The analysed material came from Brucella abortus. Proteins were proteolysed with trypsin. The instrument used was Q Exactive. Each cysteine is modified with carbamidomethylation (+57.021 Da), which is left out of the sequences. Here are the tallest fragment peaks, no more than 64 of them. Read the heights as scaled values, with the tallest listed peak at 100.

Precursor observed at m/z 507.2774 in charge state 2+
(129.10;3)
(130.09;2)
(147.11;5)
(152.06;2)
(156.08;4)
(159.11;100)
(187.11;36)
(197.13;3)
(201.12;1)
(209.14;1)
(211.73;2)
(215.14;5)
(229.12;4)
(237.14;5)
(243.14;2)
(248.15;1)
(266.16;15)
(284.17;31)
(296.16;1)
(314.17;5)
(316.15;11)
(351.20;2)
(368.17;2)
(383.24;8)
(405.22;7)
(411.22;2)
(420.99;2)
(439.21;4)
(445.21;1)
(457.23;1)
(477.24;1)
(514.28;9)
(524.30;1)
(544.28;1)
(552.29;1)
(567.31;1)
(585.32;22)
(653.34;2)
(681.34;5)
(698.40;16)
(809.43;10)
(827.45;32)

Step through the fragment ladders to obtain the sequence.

Given a precursor m/z of 507.2774 and a charge of 2+, the neutral mass equals 1012.540 Da.

The y-ion series, read from the C-terminus, with a start of 19.018 (water plus a proton):
y1 147.11: +128.09 = K
y2 284.17: +137.06 = H
y3 383.24: +99.07 = V
y4 514.28: +131.04 = M
y5 585.32: +71.04 = A
y6 698.40: +113.08 = L/I
y7 827.45: +129.05 = E
Final y -> MH+: 186.10 = tentatively W, or S + V, order unknown

Reading from the N-terminal end, the b series starts at a proton (1.007):
b2 187.11: +186.10 = tentatively S + V, order unknown
b3 316.15: +129.04 = E

Combined: (186.10 Da)ELAMVHK. These steps give only the mass of each gap. Read L as L or I.

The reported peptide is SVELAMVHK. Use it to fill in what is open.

The gap of 186.10 is SV, calculated 186.100.
Peptide mass: 1012.538 Da (calculated).

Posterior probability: 0.99
Annotation: 147.11 [y1]; 284.17 [y2]; 383.24 [y3]; 514.28 [y4]; 585.32 [y5]; 698.40 [y6]; 827.45 [y7]; 187.11 [b2]; 316.15 [b3]; 129.10 [y1-H2O]; 130.09 [y1-NH3]; 266.16 [y2-H2O]; 809.43 [y7-H2O]; 405.22 [y7-H2O^2]; 159.11 [a2]; 201.12 [int(VE-CO)]; 209.14 [int(VH-CO)]; 215.14 [int(EL-CO)]; 229.12 [int(VE)]; 237.14 [int(VH)]; 243.14 [int(EL)]; 296.16 [int(ELA-H2O)]; 314.17 [int(ELA)]; 439.21 [int(AMVH)]; 445.21 [int(ELAM)]